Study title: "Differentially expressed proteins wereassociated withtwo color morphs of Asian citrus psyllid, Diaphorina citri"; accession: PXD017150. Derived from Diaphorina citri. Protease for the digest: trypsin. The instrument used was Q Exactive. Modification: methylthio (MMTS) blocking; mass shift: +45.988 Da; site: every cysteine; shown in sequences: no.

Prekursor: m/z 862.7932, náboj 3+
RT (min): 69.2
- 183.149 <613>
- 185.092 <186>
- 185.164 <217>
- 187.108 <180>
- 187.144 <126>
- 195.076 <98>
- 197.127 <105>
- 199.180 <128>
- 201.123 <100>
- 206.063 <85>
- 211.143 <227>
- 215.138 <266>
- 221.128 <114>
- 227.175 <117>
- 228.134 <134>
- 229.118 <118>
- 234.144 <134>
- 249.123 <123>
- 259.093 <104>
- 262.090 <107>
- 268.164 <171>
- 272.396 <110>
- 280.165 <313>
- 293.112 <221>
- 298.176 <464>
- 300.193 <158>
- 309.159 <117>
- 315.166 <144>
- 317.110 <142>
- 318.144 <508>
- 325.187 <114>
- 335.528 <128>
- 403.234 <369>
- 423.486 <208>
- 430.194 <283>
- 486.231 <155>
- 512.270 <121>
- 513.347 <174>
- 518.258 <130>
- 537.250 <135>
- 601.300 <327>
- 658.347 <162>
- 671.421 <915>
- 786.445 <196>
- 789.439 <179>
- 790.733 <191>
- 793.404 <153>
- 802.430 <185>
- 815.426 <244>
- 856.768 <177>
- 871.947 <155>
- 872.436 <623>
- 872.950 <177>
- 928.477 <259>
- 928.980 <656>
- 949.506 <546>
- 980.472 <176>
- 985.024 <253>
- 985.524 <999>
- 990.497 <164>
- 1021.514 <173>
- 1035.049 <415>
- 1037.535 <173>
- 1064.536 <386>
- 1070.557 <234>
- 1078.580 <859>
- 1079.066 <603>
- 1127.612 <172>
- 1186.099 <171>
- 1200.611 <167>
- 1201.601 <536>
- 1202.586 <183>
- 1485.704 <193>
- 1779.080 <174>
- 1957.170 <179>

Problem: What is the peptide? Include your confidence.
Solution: YGPLSVLLNSDLIHDYN[+0.9840]GTPIRK
Estimated probability: 99%

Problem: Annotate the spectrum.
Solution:
| m/z | ion |
|---|---|
| 268.16 | internal GPL |
| 280.17 | internal PLS-H2O |
| 298.18 | internal PLS |
| 300.19 | internal LSV |
| 315.17 | internal LNS |
| 317.11 | internal NSD |
| 318.14 | b_3 |
| 430.19 | internal LNSD |
| 513.35 | y_4 |
| 518.26 | b_5 |
| 601.30 | y_10++ |
| 671.42 | y_6 |
| 786.45 | y_7 |
| 815.43 | y_14++ |
| 872.44 | y_15++ |
| 928.98 | y_16++ |
| 949.51 | y_8 |
| 985.52 | y_17++ |
| 1035.05 | y_18++ |
| 1064.54 | y_9 |
| 1078.58 | y_19++ |
| 1201.60 | y_10 |